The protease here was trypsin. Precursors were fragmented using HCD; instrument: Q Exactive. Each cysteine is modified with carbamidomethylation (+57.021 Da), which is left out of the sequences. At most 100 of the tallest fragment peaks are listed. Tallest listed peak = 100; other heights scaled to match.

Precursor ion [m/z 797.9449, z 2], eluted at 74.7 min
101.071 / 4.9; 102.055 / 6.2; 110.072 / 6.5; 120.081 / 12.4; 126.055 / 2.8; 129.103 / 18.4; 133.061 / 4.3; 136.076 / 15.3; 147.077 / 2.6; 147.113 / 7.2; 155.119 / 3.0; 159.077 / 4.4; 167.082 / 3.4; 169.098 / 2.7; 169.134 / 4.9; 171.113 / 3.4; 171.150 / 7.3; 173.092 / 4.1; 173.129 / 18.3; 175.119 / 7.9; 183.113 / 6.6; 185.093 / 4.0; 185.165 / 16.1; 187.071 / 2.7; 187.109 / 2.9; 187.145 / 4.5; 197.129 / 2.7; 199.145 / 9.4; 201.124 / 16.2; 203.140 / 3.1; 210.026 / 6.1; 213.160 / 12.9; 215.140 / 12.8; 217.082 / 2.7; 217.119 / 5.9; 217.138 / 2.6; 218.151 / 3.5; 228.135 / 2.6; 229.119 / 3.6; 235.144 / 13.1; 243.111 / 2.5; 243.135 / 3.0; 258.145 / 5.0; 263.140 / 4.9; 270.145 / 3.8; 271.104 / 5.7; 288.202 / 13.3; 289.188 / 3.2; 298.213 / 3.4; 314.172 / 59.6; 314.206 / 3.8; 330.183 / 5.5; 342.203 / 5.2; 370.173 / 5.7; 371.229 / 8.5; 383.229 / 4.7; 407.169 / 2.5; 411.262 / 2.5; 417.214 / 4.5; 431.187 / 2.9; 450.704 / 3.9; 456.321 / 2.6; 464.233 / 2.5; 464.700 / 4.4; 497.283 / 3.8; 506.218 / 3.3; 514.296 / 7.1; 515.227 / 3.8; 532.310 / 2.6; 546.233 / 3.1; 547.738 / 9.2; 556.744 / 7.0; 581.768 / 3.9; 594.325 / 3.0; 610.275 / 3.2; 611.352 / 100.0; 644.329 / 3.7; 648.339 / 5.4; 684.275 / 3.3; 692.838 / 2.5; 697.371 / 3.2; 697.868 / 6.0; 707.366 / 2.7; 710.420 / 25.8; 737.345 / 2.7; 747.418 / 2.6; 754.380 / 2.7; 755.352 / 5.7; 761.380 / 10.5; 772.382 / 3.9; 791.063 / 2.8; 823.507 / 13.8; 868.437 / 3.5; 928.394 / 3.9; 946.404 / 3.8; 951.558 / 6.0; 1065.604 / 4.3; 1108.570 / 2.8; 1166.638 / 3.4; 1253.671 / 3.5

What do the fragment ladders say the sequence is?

The precursor has m/z 797.9449 and charge 2+, which gives a neutral mass of 1593.875 Da.

Stepping through the y ions from the C-terminus, beginning from water plus a proton (19.018):
y1 175.119: +156.101 = R
y2 288.202: +113.083 = L/I
y4 514.296: +226.094 = a gap, perhaps E + P
y5 611.352: +97.056 = P
y6 710.420: +99.068 = V
y7 823.507: +113.087 = L/I
y8 951.558: +128.051 = Q
y9 1065.604: +114.046 = N
y10 1166.638: +101.034 = T
y11 1253.671: +87.033 = S
Going from the last y ion to the whole peptide (MH+): 341.21 = an open gap

In the b series, reading runs from the N-terminus and begins at a proton (1.007):
b2 213.160: +212.153 = a gap, perhaps L/I + V
b3 342.203: +129.043 = E
b(n) 644.329: +302.126 = an open gap
b(n) 772.382: +128.053 = Q

Result: [gap 212.153]ESTNQLVP[gap 226.094]LR, incomplete where a mass is shown. L = Leu or Ile.

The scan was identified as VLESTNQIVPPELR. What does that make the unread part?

Gap 212.153 -> VL (212.152)
Gap 226.094 -> PE (226.095)
Whole peptide: calculated 1593.873 Da, measured 1593.875.

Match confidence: confident
Peak identities: 101.071 is immonium Q, 102.055 is immonium E, 175.119 is y1, 185.165 is a2, 213.160 is b2, 288.202 is y2, 314.206 is a3, 342.203 is b3, 431.187 is int(STNQ), 514.296 is y4, 594.325 is y5-NH3, 611.352 is y5, 644.329 is b6, 710.420 is y6, 754.380 is b7-H2O, 755.352 is b7-NH3, 772.382 is b7, 823.507 is y7, 868.437 is b8-NH3, 951.558 is y8, 1065.604 is y9, 1166.638 is y10, 1253.671 is y11